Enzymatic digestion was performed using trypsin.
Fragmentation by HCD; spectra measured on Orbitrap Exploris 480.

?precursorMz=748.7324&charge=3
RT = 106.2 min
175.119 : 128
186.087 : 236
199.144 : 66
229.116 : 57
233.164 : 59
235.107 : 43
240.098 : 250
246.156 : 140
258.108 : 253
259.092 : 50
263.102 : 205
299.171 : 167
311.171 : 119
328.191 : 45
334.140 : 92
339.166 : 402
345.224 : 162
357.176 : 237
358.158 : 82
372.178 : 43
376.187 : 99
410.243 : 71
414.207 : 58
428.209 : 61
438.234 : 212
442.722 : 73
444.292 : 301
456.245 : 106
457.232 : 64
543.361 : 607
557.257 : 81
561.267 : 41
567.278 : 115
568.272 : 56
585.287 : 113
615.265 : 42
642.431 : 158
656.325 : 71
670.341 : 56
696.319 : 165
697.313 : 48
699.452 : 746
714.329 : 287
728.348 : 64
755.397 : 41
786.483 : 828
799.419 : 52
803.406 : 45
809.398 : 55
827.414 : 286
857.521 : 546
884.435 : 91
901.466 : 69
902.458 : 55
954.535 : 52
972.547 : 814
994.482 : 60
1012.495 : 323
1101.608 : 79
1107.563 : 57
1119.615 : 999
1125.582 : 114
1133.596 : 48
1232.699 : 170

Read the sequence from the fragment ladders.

Given a precursor m/z of 748.7324 and a charge of 3+, the neutral mass equals 2243.175 Da.

Here is the y series, read from the C-terminus and starting from water plus a proton (19.018):
y1 175.119: +156.101 = R
y2 246.156: +71.037 = A
y3 345.224: +99.068 = V
y4 444.292: +99.068 = V
y5 543.361: +99.069 = V
y6 642.431: +99.070 = V
y7 699.452: +57.021 = G
y8 786.483: +87.031 = S
y9 857.521: +71.038 = A
y10 972.547: +115.026 = D
y11 1119.615: +147.068 = F
y12 1232.699: +113.084 = L/I
From the end of the y ladder to the whole peptide (MH+): 1011.48 = an open gap

b series, N-terminal end first, starting from the mass of a proton (1.007):
b2 258.108: +257.101 = a gap that may be A + W, or E + Q (this step gives no order)
b3 357.176: +99.068 = V
b4 456.245: +99.069 = V
b5 585.287: +129.042 = E
b6 714.329: +129.042 = E
b7 827.414: +113.085 = L/I
b8 884.435: +57.021 = G
b9 1012.495: +128.060 = Q
b10 1125.582: +113.087 = L/I

So far the sequence reads {257.101}VVEELGQLFDASGVVVVAR, with masses in place of the unread parts. Mass does not tell L from I, so L stands for either.

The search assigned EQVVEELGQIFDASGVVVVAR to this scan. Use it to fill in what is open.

EQ weighs 257.101, for the gap of 257.101.
Total: 2243.180 Da calculated, 2243.175 Da from the precursor.

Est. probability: 0.99
Annotation: {"1119.615": "y11+", "786.483": "y8+", "972.547": "y10+", "699.452": "y7+", "543.361": "y5+", "857.521": "y9+", "339.166": "b3-H2O+", "1012.495": "b9+", "444.292": "y4+", "714.329": "b6+", "827.414": "b7+", "258.108": "b2+", "240.098": "b2-H2O+", "357.176": "b3+", "186.087": "GQ internal", "438.234": "b4-H2O+", "263.102": "FD internal", "1232.699": "y12+", "299.171": "LGQ internal", "696.319": "b6-H2O+", "345.224": "y3+", "642.431": "y6+", "246.156": "y2+", "175.119": "y1+", "567.278": "b5-H2O+", "1125.582": "b10+", "585.287": "b5+", "456.245": "b4+", "376.187": "IFD internal", "334.140": "FDA internal", "884.435": "b8+", "1101.608": "y11-H2O+", "199.144": "VV internal", "457.232": "VVEE internal", "994.482": "b9-H2O+", "229.116": "VE internal", "1107.563": "b10-H2O+", "809.398": "b7-H2O+", "954.535": "y10-H2O+", "799.419": "a7+", "259.092": "EE internal", "235.107": "FD-CO internal", "372.178": "EEL internal"}